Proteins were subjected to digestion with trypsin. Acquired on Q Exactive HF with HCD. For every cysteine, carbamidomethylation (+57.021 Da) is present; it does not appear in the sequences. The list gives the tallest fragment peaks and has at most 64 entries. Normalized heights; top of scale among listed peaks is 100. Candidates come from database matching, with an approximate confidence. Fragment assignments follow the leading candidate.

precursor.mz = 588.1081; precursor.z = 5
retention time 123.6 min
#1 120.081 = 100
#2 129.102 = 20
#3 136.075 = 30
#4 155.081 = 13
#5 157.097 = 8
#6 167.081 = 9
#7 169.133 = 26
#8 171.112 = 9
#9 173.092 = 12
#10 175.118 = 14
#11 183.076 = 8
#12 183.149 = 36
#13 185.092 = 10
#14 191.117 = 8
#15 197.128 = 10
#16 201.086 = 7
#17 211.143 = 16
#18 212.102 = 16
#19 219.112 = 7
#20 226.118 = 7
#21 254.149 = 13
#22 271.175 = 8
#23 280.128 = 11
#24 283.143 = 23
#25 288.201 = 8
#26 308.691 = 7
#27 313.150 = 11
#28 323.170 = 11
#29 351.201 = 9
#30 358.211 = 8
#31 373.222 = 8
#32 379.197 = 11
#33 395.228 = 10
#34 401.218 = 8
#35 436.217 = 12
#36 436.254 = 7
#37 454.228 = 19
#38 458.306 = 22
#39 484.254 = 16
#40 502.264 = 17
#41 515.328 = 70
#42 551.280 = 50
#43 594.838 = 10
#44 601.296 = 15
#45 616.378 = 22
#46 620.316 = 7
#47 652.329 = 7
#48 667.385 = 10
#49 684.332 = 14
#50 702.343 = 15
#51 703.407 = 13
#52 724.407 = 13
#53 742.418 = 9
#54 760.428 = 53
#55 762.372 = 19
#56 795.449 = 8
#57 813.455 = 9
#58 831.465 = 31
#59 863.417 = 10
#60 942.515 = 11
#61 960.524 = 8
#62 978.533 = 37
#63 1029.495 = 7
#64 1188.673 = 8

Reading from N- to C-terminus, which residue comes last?
Residue: arginine (R).

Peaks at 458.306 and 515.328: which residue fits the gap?
They sit 57.022 apart, and that matches glycine (G) (residue mass 57.021).

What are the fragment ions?
ion	m/z
y1 +R	175.12
y2 +L	288.20
y4 +GL	458.31
y5 +G	515.33
y6 +T	616.38
y6²⁺	308.69
y7 +S	703.41
y8 +G	760.43
y9 +A	831.47
y10 +F	978.53
y12 +PI	1188.67
y12²⁺	594.84
b2 +EA	201.09
b5 +PVG	454.23
b6 +F	601.30
b7 +T	702.34
y2-NH3	271.18
y8-H2O	742.42
y9-H2O	813.46
y10-H2O	960.52
b2-H2O	183.08
b3-H2O	280.13
b4-H2O	379.20
b5-H2O	436.22
b7-H2O	684.33
a2	173.09
int(VG-CO)	129.10
int(VG)	157.10
int(PS-H2O)	167.08
int(PV-CO)	169.13
int(GL)	171.11
int(PI-CO)	183.15
int(PS)	185.09
int(FA-CO)	191.12
int(PV)	197.13
int(PI)	211.14
int(PN)	212.10
int(FA)	219.11
int(PQ)	226.12
int(PVG)	254.15
int(PNT)	313.15
int(PPQ)	323.17
int(PIF)	358.21
int(PSPI)	395.23
int(PVGF)	401.22
int(PPQL)	436.25
int(PVGFT)	502.26
int(PPQLD)	551.28
imm(F)	120.08

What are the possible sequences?
EAPVGFTPPQLDPNTPSPIFAGSTGGLLR
Chance of being right: 99%

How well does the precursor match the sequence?
The theoretical value, m/z 588.1089, yields a relative error of -1.3 ppm.